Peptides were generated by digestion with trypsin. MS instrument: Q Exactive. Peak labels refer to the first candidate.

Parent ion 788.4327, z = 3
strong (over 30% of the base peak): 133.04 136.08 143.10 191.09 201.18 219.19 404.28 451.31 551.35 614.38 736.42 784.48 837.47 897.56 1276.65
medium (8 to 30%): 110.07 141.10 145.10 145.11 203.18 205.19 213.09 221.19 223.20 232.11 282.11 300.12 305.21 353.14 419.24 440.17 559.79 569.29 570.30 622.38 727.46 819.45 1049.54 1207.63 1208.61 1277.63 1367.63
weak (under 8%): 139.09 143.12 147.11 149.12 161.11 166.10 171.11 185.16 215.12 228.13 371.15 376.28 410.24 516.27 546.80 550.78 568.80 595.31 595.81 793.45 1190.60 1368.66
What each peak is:
| m/z | ion |
|---|---|
| 133.04 | imm(C(cam)) |
| 136.08 | imm(Y) |
| 143.12 | IG-CO internal |
| 171.11 | IG internal |
| 213.09 | PD internal |
| 282.11 | PDS-H2O internal |
| 300.12 | PDS internal |
| 305.21 | cleaved tag |
| 371.15 | PDSA internal |
| 376.28 | a1 |
| 404.28 | b1 |
| 451.31 | y1 |
| 551.35 | b2 |
| 614.38 | y2 |
| 622.38 | b3 |
| 727.46 | y3 |
| 736.42 | b4 |
| 784.48 | y4 |
| 819.45 | b5-H2O |
| 837.47 | b5 |
| 897.56 | y5 |
| 1049.54 | b7 |
| 1190.60 | b9-NH3 |
| 1207.63 | b9 |
| 1367.63 | b10 |
Peptide call: (+304.21)-VFANTPDSAC(+57.02)VIGLYK(+304.21), almost certain
Mods: an iTRAQ 8-plex tag on the N-terminus, carbamidomethylation on C10 and an iTRAQ 8-plex tag on K16 | Monoisotopic mass: 2362.2816 Da | Share of listed intensity explained: 62% | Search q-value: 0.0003 | Species: Ctenopharyngodon idella | Precursor neutral mass: 2362.276 Da | Order not shown by the fragments: P6-D7, S8-A9